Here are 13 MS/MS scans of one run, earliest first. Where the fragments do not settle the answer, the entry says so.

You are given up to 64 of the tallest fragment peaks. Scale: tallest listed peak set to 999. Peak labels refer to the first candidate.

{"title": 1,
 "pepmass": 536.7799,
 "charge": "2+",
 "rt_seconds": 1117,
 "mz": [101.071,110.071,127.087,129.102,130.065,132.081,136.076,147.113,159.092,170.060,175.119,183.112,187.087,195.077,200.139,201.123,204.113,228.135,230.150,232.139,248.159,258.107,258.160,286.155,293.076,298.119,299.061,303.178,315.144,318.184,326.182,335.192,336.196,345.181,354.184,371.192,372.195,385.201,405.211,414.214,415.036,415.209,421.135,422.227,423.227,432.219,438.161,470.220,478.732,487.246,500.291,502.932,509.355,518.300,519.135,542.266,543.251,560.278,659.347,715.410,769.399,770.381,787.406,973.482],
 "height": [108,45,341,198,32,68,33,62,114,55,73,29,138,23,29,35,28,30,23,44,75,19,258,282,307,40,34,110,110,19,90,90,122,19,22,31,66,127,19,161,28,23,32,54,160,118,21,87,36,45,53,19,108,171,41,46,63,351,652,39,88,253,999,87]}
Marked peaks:
101.071 imm(Q)
159.092 imm(W)
175.119 y(1)
200.139 QV-CO internal
228.135 QV internal
232.139 y(2)
258.107 QE internal
258.160 a(2)
286.155 b(2)
303.178 y(3)
315.144 WQ internal
385.201 y(7)-H2O²⁺
414.214 b(3)
432.219 y(4)
478.732 y(8)-NH3²⁺
487.246 y(8)²⁺
542.266 y(5)-H2O
543.251 y(5)-NH3
560.278 y(5)
659.347 y(6)
769.399 y(7)-H2O
770.381 b(6)
787.406 y(7)
973.482 y(8)
Peptide matches:
#1 VWQVQEAGR	0.99
PTMs: none
Bond coverage: 8 of 8

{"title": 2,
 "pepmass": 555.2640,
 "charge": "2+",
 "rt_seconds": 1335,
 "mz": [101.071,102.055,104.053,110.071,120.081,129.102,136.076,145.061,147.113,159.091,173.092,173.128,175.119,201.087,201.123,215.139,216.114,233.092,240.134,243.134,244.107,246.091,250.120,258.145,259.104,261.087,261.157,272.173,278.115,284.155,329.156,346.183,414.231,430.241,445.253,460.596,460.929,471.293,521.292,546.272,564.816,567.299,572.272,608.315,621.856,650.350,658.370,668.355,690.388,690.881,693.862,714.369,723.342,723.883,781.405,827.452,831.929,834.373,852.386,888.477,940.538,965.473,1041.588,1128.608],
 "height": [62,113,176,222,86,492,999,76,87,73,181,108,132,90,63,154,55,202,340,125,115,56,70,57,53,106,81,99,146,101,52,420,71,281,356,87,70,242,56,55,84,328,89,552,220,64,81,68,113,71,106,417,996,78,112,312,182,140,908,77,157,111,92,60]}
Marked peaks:
102.055 imm(E)
136.076 imm(Y)
145.061 b(2)
173.128 SL-CO internal
175.119 y(1)
201.123 SL internal
215.139 LE-CO internal
240.134 b(3)-H2O
243.134 LE internal
258.145 b(3)
329.156 y(3)-NH3
346.183 y(3)
445.253 y(4)
608.315 y(5)
723.342 y(6)
834.373 y(7)-H2O
852.386 y(7)
965.473 y(8)
Peptide matches:
#1 GSLEDYVGNR	0.99
PTMs: none
Bond coverage: 7 of 9
Looks chimeric with: YNSGNSTLLFHGTPR (3+), giving y(2) 272.173, b(2) 278.115, y(4) 430.241, y(5) 567.299, y(6) 714.369, y(7) 827.452, y(8) 940.538, y(9) 1041.588

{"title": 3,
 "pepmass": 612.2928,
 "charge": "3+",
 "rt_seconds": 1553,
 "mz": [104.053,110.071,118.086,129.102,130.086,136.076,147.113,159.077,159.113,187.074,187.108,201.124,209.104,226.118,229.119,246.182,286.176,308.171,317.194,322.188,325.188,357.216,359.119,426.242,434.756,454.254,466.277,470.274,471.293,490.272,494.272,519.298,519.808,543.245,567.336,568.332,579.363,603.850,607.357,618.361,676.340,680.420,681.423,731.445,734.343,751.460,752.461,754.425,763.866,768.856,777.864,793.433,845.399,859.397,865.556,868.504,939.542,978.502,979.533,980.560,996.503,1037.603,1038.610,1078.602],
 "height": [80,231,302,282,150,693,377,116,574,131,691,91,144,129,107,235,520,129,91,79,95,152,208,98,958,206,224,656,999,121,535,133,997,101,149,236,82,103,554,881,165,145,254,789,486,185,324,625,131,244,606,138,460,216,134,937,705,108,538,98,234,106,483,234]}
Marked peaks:
118.086 y(1)
136.076 imm(Y)
676.340 b(5)
734.343 b(11)²⁺
768.856 b(12)-H2O²⁺
777.864 b(12)²⁺
859.397 b(13)²⁺
Peptide matches:
#1 RYVQEYLDREDSYV	0.90
PTMs: none
Bond coverage: 4 of 13
Looks chimeric with: SVVAHIFPQVK (2+), giving y(1) 147.113, b(2) 187.108, y(2) 246.182, b(3) 286.176, b(4) 357.216, y(4) 471.293, b(5) 494.272, b(6) 607.357, y(5) 618.361, y(6) 731.445, b(7) 754.425, y(7) 868.504, y(8) 939.542, b(9) 979.533, y(9) 1038.610, b(10) 1078.602

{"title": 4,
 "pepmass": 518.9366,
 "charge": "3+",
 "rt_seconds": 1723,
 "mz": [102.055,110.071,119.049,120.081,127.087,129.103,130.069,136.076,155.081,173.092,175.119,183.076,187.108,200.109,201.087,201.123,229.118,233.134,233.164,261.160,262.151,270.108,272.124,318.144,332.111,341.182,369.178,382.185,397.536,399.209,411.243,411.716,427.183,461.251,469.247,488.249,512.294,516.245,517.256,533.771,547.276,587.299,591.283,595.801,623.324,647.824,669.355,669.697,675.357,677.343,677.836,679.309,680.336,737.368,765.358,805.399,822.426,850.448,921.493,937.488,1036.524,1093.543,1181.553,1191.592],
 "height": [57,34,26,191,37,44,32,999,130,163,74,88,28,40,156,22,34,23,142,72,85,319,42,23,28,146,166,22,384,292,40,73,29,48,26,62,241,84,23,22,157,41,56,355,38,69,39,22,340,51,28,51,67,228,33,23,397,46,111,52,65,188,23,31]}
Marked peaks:
102.055 imm(E)
110.071 imm(H)
120.081 imm(F)
175.119 y(1)
233.164 a(2)
261.160 b(2)
411.243 y(3)
469.247 y(9)²⁺
533.771 y(10)²⁺
591.283 y(11)²⁺
623.324 y(5)
647.824 y(12)²⁺
680.336 y(6)
737.368 y(7)
850.448 y(8)
937.488 y(9)
1181.553 y(11)
Peptide matches:
#1 LFLDESLGGPDHVR	0.99
PTMs: none
Bond coverage: 10 of 13

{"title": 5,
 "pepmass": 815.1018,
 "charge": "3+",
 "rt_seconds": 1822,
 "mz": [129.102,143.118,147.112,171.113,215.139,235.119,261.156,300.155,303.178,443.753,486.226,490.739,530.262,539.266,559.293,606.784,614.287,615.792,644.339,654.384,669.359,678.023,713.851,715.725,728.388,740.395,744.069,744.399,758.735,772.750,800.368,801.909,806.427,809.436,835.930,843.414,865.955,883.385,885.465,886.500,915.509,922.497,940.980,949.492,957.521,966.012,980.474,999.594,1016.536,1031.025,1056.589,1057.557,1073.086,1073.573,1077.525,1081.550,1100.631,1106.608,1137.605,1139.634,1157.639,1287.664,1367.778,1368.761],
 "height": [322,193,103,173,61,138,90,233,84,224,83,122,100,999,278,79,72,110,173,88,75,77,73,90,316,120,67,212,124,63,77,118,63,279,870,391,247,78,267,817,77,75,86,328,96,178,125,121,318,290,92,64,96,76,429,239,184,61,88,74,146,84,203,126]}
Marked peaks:
129.102 y(1)-H2O
147.112 y(1)
443.753 y(8)²⁺
486.226 b(4)
606.784 b(10)-H2O²⁺
614.287 b(5)
615.792 b(10)²⁺
713.851 b(12)-H2O²⁺
800.368 b(6)
886.500 y(8)
915.509 y(16)²⁺
999.594 y(9)
1100.631 y(10)
Peptide matches:
#1 NDKQQWTLDTLTLPSKQDLAK	0.90
PTMs: none
Bond coverage: 8 of 20

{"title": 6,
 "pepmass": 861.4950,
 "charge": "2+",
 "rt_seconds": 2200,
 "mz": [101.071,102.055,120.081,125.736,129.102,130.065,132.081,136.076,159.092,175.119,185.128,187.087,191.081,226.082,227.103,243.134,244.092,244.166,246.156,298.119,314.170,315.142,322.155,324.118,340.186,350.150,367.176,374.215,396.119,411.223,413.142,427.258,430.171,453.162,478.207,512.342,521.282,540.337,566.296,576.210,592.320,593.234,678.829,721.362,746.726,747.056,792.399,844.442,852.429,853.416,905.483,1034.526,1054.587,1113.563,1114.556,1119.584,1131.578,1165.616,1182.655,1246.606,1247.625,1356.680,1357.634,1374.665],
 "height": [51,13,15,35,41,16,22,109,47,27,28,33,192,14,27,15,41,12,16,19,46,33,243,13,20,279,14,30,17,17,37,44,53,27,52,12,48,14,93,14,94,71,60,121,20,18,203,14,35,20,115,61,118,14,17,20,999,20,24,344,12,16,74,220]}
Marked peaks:
101.071 imm(Q)
102.055 imm(E)
129.102 y(1)-H2O
185.128 b(2)
314.170 b(3)
427.258 b(4)
512.342 a(5)
540.337 b(5)
844.442 y(9)
1054.587 y(11)
1165.616 y(12)-NH3
1182.655 y(12)
Peptide matches:
#1 ALELLQPLAEQGGVVGK	0.90
PTMs: none
Bond coverage: 6 of 16
Looks chimeric with: YWQDPELAEAFQAR (2+), giving y(1) 175.119, y(2) 246.156, b(2) 350.150, y(3) 374.215, b(3) 478.207, y(4) 521.282, y(5) 592.320, b(4) 593.234, y(6) 721.362, y(7) 792.399, y(8) 905.483, y(9) 1034.526, y(10) 1131.578, y(11) 1246.606, y(12) 1374.665

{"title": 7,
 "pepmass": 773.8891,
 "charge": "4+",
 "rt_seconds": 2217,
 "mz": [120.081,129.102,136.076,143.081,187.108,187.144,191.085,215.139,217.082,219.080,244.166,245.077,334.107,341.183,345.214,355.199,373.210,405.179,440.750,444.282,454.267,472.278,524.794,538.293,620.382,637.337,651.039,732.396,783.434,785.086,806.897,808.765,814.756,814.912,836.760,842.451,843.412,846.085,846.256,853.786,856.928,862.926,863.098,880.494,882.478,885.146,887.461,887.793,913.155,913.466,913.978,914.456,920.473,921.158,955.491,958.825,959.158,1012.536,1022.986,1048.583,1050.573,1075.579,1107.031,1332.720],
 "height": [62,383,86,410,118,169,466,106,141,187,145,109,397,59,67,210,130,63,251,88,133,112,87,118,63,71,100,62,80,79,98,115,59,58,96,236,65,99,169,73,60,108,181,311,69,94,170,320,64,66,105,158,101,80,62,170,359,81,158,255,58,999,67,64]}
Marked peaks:
120.081 imm(F)
129.102 y(1)-H2O
136.076 imm(Y)
191.085 a(2)
219.080 b(2)
244.166 y(2)
334.107 b(3)
345.214 y(3)
440.750 y(7)²⁺
524.794 y(9)²⁺
620.382 y(5)
637.337 y(17)³⁺
783.434 y(6)
853.786 y(23)³⁺
880.494 y(7)
887.461 y(24)³⁺
887.793 y(24)³⁺ M+1
920.473 y(25)³⁺
955.491 y(17)²⁺
958.825 y(26)³⁺
959.158 y(26)³⁺ M+1
1022.986 b(19)²⁺
1048.583 y(9)
1107.031 b(21)²⁺
Peptide matches:
#1 SMDVTGYSTKIAGEVKDFDPAPYFKTPK	0.90
PTMs: none
Bond coverage: 11 of 27

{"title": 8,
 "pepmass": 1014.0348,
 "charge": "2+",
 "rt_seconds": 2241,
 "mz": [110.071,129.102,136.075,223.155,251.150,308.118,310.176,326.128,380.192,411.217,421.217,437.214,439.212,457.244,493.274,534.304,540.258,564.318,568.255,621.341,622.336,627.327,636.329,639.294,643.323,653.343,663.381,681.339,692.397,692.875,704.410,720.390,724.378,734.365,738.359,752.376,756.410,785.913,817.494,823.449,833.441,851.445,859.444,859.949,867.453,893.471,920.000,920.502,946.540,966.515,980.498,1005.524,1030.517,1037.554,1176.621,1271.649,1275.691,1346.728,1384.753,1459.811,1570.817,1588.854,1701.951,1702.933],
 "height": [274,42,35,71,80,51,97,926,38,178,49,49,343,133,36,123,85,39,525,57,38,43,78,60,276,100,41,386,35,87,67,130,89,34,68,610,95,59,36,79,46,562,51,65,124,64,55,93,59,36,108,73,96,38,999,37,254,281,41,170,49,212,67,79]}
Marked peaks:
110.071 imm(H)
129.102 y(1)-H2O
136.075 imm(Y)
223.155 HI-CO internal
251.150 HI internal
308.118 b(3)-H2O
310.176 y(2)
326.128 b(3)
380.192 HIE internal
411.217 a(4)
421.217 PVSH internal
437.214 GHIE internal
439.212 b(4)
457.244 y(3)
493.274 HIEL internal
534.304 PVSHI internal
540.258 a(5)
568.255 b(5)
627.327 b(12)-H2O²⁺
636.329 b(12)²⁺
643.323 y(4)
653.343 a(6)
681.339 b(6)
692.875 b(13)²⁺
724.378 a(7)
734.365 b(7)-H2O
752.376 b(7)
756.410 y(5)
785.913 b(14)²⁺
823.449 a(8)
833.441 b(8)-H2O
851.445 b(8)
859.444 b(15)²⁺
859.949 b(15)²⁺ M+1
893.471 y(6)
920.000 y(15)²⁺
920.502 y(15)²⁺ M+1
980.498 y(7)
1005.524 precursor-NH3²⁺
1176.621 y(9)
1271.649 b(12)
1275.691 y(10)
1346.728 y(11)
1384.753 b(13)
1459.811 y(12)
1570.817 b(14)
1588.854 y(13)
1701.951 y(14)
Peptide matches:
#1 MGHIELAVPVSHIWFYK	0.99
PTMs: none
Bond coverage: 13 of 16

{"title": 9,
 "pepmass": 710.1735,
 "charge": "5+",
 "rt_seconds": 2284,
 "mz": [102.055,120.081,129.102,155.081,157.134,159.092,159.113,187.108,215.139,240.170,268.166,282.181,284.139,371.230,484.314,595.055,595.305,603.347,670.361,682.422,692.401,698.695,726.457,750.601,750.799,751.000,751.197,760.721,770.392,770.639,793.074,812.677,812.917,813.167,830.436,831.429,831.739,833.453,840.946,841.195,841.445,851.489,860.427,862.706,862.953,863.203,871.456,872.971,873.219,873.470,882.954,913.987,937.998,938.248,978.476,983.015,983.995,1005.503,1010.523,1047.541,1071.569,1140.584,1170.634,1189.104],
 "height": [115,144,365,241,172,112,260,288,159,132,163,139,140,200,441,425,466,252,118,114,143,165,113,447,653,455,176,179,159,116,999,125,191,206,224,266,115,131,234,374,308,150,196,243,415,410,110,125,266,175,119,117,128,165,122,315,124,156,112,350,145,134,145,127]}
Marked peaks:
102.055 imm(E)
120.081 imm(F)
129.102 y(1)-H2O
159.092 imm(W)
159.113 y(3)²⁺
187.108 b(2)
282.181 b(3)-H2O
371.230 SLGI internal
603.347 y(6)
698.695 y(19)³⁺
726.457 b(7)
760.721 y(20)³⁺
793.074 y(21)³⁺
833.453 y(8)
860.427 y(23)³⁺
882.954 y(16)²⁺
983.015 y(18)²⁺
1005.503 y(10)
1047.541 y(19)²⁺
1140.584 y(20)²⁺
1170.634 b(11)
1189.104 y(21)²⁺
Peptide matches:
#1 VSLGIKQLESDPWESINDRFKVGDMVTGQVAK	0.90
PTMs: none
Bond coverage: 12 of 31

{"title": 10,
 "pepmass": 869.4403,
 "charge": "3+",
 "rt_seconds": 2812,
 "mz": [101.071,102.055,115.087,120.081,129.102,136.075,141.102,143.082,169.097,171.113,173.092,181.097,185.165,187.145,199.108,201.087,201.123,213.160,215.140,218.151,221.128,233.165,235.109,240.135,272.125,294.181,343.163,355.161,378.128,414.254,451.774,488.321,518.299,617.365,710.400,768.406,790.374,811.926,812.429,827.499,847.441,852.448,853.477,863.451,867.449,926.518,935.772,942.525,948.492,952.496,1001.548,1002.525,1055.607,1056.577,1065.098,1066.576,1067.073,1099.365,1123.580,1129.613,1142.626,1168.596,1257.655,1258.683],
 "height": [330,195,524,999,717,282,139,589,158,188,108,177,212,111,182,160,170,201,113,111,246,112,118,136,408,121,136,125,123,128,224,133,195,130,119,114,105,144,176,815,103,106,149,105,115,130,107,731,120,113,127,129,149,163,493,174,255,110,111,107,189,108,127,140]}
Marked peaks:
102.055 imm(E)
136.075 imm(Y)
185.165 a(2)
213.160 b(2)
414.254 y(7)²⁺
488.321 y(4)
518.299 b(5)
617.365 y(5)
827.499 y(7)
863.451 precursor-H2O³⁺
942.525 y(8)
948.492 b(9)
1055.607 y(9)
1142.626 y(10)
1257.655 y(11)
Peptide matches:
#1 IVYAAIDMANEGTDSIDPLEVITR	0.90
PTMs: none
Bond coverage: 10 of 23

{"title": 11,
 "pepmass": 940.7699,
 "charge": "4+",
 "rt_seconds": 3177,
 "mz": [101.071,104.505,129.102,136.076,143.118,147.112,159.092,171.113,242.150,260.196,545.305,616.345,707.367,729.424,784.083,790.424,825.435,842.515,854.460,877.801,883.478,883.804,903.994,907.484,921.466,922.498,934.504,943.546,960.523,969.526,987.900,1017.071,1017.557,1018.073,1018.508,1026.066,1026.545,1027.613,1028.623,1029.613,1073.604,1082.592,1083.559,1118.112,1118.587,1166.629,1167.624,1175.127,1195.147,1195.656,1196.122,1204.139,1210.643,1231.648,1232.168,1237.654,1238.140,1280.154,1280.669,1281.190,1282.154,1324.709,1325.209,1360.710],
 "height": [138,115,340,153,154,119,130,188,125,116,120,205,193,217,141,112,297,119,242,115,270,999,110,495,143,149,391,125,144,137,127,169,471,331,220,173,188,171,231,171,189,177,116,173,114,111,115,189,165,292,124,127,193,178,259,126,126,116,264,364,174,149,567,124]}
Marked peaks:
101.071 imm(Q)
159.092 imm(W)
545.305 y(5)
616.345 y(6)
729.424 y(7)
842.515 y(8)
854.460 b(23)³⁺
883.478 y(32)⁴⁺
943.546 y(9)
1017.557 b(18)²⁺
1166.629 b(21)-NH3²⁺
1175.127 b(21)²⁺
1231.648 b(22)²⁺
1281.190 b(23)²⁺
Peptide matches:
#1 TKDGKKQEVQDGWIGHIIPFALVQQTLLAADLAR	0.90
PTMs: none
Bond coverage: 10 of 33

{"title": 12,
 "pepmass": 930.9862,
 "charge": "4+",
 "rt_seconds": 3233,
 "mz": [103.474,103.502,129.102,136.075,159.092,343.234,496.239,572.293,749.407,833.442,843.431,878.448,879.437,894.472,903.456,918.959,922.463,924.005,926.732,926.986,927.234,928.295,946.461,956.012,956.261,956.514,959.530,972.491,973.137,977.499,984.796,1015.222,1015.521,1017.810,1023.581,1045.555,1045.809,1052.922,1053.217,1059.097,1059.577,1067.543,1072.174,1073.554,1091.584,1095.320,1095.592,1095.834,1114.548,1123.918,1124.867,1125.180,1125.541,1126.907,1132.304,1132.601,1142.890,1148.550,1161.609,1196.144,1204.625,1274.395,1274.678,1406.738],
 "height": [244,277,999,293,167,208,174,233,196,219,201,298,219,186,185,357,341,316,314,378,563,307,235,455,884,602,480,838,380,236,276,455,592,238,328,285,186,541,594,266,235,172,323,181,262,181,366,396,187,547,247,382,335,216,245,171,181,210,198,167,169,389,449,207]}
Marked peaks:
129.102 y(1)-H2O
343.234 y(3)
924.005 y(18)²⁺
926.732 precursor-NH3⁴⁺
926.986 precursor-NH3⁴⁺ M+1
927.234 precursor-NH3⁴⁺ M+2
959.530 y(19)²⁺
1023.581 y(20)²⁺
1059.097 y(21)²⁺
1126.907 b(32)³⁺
Peptide matches:
#1 LGVRESLEDQTMNMAKAAAALIEANIRHASGEPVK	0.60

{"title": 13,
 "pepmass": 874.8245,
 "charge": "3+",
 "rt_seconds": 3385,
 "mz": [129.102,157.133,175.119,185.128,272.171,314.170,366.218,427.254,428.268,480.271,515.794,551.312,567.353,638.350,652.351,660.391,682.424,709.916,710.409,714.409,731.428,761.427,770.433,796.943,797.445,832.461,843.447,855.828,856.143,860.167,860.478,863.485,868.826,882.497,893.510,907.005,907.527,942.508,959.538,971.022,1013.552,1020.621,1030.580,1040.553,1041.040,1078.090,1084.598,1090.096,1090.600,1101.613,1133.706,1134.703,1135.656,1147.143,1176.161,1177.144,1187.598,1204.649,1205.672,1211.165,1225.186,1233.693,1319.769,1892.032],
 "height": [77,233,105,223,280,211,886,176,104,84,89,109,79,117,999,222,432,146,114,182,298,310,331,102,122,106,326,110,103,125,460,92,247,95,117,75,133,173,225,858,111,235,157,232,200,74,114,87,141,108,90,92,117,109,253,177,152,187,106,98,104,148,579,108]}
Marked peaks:
157.133 a(2)
175.119 y(1)
185.128 b(2)
272.171 y(2)
314.170 b(3)
366.218 y(6)²⁺
427.254 b(4)
428.268 y(3)
480.271 y(8)²⁺
515.794 y(9)²⁺
551.312 y(10)²⁺
567.353 b(11)²⁺
652.351 y(12)²⁺
660.391 b(13)²⁺
682.424 b(6)
709.916 b(14)²⁺
714.409 y(6)-NH3
731.428 y(6)
761.427 b(15)²⁺
770.433 y(22)³⁺
796.943 b(16)²⁺
797.445 b(16)²⁺ M+1
832.461 b(17)²⁺
843.447 y(7)-NH3
860.478 y(7)
868.826 precursor-H2O³⁺
907.527 b(9)
942.508 y(8)-NH3
959.538 y(8)
971.022 y(19)²⁺
1013.552 y(9)-NH3
1020.621 b(10)
1030.580 y(9)
1040.553 y(20)-NH3²⁺
1084.598 y(10)-NH3
1090.096 y(21)-NH3²⁺
1090.600 y(21)-NH3²⁺ M+1
1101.613 y(10)
1133.706 b(11)
1134.703 b(11) M+1
1176.161 b(23)²⁺
1187.598 y(11)-NH3
1211.165 y(23)-NH3²⁺
1319.769 b(13)
1892.032 b(19)
Peptide matches:
#1 AIELVRPGALLADVCAAVEGFVRPR	0.99
PTMs: none
Bond coverage: 17 of 24

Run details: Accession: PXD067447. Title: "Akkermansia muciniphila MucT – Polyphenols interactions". The sample was taken from Akkermansia muciniphila ATCC BAA-835. Experimental condition: strain: MucT (ATCC BAA-835); material: cells; medium: basal medium; treatment: vehicle control; time: 12 h. The protease here was trypsin. Spectra from Orbitrap Exploris 480, fragmentation method HCD.